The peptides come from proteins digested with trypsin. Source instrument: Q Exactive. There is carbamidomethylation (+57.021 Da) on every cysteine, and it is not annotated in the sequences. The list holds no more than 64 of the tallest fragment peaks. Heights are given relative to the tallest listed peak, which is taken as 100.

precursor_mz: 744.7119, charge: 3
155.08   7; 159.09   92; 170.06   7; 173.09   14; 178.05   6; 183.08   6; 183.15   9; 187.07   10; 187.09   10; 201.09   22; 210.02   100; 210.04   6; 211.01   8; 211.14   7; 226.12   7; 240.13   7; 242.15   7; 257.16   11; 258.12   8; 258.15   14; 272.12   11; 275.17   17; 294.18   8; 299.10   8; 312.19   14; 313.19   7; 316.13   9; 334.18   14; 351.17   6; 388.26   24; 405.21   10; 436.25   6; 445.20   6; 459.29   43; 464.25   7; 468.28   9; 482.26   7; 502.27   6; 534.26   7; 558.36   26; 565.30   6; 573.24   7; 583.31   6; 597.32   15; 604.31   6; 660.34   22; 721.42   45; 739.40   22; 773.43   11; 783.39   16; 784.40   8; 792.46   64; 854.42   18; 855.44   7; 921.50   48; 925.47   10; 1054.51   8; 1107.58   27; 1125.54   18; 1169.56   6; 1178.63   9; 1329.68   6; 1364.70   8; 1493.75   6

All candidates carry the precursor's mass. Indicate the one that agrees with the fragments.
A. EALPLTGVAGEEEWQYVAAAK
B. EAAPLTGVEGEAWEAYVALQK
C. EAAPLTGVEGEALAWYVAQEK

EAAPLTGVEGEAWEAYVALQK, choice B. Compare the matched b and y ions: 2 for A, 18 for B and 12 for C.

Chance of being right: 99%
Peaks accounted for:
ion	m/z
immonium W	159.09
a2	173.09
b2-H2O	183.08
PL-CO internal	183.15
EG internal	187.07
b2	201.09
PL internal	211.14
AAP internal	240.13
LQ internal	242.15
y2-H2O	257.16
AW internal	258.12
y2-NH3	258.15
b3	272.12
y2	275.17
PLT-H2O internal	294.18
PLT internal	312.19
ALQ internal	313.19
WE internal	316.13
AYV internal	334.18
b4-H2O	351.17
y3	388.26
AYVA internal	405.21
y4	459.29
b5-H2O	464.25
PLTGV internal	468.28
b5	482.26
y5	558.36
b6-H2O	565.30
b6	583.31
PLTGVE internal	597.32
y6	721.42
b8	739.40
y7	792.46
y8	921.50
b10	925.47
b11	1054.51
y9	1107.58
b12	1125.54
y10	1178.63
y12	1364.70